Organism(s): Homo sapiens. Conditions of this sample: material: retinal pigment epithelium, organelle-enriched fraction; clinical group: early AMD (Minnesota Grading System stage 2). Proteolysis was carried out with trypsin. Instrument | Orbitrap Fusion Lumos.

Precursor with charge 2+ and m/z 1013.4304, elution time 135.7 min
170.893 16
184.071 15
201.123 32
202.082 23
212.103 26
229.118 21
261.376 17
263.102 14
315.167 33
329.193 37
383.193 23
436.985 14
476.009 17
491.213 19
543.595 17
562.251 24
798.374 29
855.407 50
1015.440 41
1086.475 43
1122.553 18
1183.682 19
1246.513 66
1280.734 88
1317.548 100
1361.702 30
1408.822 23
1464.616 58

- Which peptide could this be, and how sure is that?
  {"DLFDAFAC(cam)AC(cam)GPGWEGPR": "firm, 99%"}

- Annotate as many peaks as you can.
  m/z 329.193: y3
m/z 855.407: y8
m/z 1015.440: y9
m/z 1086.475: y10
m/z 1246.513: y11
m/z 1317.548: y12
m/z 1464.616: y13
m/z 229.118: b2
m/z 491.213: b4
m/z 562.251: b5
m/z 201.123: a2
m/z 212.103: internal GPG
m/z 263.102: internal FD

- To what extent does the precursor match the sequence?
  Error -2.3 ppm vs. calculated m/z 1013.4327.

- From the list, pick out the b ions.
  b2, b4 and b5.

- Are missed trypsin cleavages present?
  Missed sites: 0.

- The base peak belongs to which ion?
  m/z 1317.548 corresponds to y12, i.e. the last 12 residues (ACACGPGWEGPR), charge 1+.